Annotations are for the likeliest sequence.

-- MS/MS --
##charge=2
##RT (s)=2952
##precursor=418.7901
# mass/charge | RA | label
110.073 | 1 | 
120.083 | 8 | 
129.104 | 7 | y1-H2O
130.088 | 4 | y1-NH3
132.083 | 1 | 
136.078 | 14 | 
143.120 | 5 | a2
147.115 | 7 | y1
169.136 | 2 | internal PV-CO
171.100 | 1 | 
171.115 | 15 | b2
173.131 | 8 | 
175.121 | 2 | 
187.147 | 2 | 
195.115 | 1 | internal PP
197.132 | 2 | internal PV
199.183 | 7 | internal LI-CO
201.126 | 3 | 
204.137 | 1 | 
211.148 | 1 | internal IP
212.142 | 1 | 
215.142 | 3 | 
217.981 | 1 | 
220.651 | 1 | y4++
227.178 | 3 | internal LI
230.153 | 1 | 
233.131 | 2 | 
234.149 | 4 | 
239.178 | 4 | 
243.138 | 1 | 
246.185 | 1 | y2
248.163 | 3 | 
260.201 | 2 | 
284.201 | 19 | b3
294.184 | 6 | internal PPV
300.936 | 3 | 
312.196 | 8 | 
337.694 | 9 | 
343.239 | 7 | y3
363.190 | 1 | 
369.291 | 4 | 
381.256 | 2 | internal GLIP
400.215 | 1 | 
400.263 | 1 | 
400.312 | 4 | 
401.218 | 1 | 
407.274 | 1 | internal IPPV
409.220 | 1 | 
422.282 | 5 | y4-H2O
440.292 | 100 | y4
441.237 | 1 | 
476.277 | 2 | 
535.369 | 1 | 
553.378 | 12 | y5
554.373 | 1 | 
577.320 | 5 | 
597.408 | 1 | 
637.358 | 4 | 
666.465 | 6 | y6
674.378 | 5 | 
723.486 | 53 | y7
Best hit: IGLIPPVK
Certainty: 0.99
Mods: none
Molecular formula: C41H73N9O9
Cleavages seen: 7 of 7
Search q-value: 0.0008
From protein: MerR family transcriptional regulator (RAK27_17290, A0AAW9K9Y9)
Observed mass: 835.566 Da
Residues whose order the peaks leave open: none

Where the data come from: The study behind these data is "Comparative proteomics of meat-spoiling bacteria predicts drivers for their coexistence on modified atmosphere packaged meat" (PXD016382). Conditions of this sample: material: bacterial cells; medium: meat simulation medium; time: exponential growth phase. Protease: trypsin. Measured on Q Exactive HF-X (HCD).